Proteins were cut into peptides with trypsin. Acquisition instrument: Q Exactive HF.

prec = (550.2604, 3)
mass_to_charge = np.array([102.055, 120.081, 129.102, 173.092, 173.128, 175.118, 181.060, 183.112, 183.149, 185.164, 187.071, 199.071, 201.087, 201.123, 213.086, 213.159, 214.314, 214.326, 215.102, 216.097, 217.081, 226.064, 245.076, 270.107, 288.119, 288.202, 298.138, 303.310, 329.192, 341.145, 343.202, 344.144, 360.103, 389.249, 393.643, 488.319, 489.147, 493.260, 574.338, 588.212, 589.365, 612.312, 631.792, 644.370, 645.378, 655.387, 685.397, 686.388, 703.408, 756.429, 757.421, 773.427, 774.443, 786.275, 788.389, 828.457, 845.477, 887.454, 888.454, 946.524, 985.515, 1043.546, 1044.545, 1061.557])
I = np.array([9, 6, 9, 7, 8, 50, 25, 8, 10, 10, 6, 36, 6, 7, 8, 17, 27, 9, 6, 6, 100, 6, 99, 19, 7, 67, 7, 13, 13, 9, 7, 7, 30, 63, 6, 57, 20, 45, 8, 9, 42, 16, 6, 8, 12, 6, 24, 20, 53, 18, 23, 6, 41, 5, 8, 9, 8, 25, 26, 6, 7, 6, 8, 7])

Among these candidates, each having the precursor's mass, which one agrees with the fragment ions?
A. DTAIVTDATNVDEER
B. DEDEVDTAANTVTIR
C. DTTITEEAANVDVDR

DEDEVDTAANTVTIR, choice B.

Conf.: very strong
Peak annotations:
mz,ion
217.08,a(2)
245.08,b(2)
288.20,y(2)
389.25,y(3)
488.32,y(4)
703.41,y(6)
175.12,y(1)
589.37,y(5)
774.44,y(7)
360.10,b(3)
685.40,y(6)-H2O
757.42,y(7)-NH3
686.39,y(6)-NH3
489.15,b(4)
270.11,internal-DTA-H2O
756.43,y(7)-H2O
588.21,b(5)
828.46,y(8)-NH3
102.06,imm E
173.13,internal-TV-CO
845.48,y(8)
183.11,internal-TV-H2O
173.09,internal-TA
344.14,internal-DEV
201.12,internal-TV
288.12,internal-DTA
1061.56,y(10)
343.20,y(6)-H2O^2
215.10,internal-VD
946.52,y(9)
1043.55,y(10)-H2O
216.10,internal-NT
786.28,b(7)-H2O